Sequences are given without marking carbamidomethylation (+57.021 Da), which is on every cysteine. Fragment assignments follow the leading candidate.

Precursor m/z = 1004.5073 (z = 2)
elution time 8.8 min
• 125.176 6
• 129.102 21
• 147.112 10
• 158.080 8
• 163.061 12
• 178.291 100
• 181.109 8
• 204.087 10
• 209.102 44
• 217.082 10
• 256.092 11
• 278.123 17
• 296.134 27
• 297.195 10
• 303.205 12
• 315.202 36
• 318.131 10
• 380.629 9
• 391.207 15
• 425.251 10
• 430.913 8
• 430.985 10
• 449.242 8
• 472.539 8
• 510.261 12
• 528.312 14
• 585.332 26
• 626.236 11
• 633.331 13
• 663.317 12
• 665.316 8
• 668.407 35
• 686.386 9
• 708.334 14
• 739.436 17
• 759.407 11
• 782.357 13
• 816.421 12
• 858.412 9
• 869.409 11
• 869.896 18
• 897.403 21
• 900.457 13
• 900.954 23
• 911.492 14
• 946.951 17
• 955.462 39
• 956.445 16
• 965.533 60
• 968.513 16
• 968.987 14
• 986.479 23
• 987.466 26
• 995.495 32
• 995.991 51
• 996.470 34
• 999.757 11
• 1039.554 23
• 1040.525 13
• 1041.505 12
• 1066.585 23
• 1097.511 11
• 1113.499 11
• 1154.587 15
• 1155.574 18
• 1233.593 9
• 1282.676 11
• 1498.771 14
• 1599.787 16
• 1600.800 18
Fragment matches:
147.11 → y1
303.21 → y3
528.31 → y6
585.33 → y7
686.39 → y8
911.49 → y10
968.51 → y11
1039.55 → y12
1154.59 → y13
1282.68 → y14
1498.77 → y16
1599.79 → y17
900.46 → y19^2+
968.99 → y20^2+
209.10 → b2
296.13 → b3
510.26 → b5
1097.51 → b11
129.10 → y1-H2O
633.33 → y14-NH3^2+
278.12 → b3-H2O
391.21 → b4-H2O
708.33 → b7-H2O
181.11 → a2
995.50 → precursor-H2O^2+
995.99 → precursor-NH3^2+
318.13 → internal-TSE
900.95 → y19^2+ isotope
1600.80 → y17 isotope
Likeliest peptide: AHSITSEKDAGPQTGPGAGVK
Confidence in the match: 99%
Elemental formula: C84H138N26O31; Bond coverage: 15 of 20; Protein match: BTB/POZ domain-containing protein KCTD19 (Kctd19, Q562E2); Precursor neutral mass: 2007.000 Da; Order not shown by the fragments: S6-E7, P12-Q13, P16-A18, G19-V20

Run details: The biological source of the sample is Mus musculus. Experimental condition: material: chromatoid body from testis; genotype: Smg6 germ-cell conditional knockout (Ngn3-Cre); extract: DDX4 immunoprecipitation (chromatoid body isolation). Proteins were proteolysed with trypsin. How were the spectra acquired? On LTQ Orbitrap Elite, using HCD.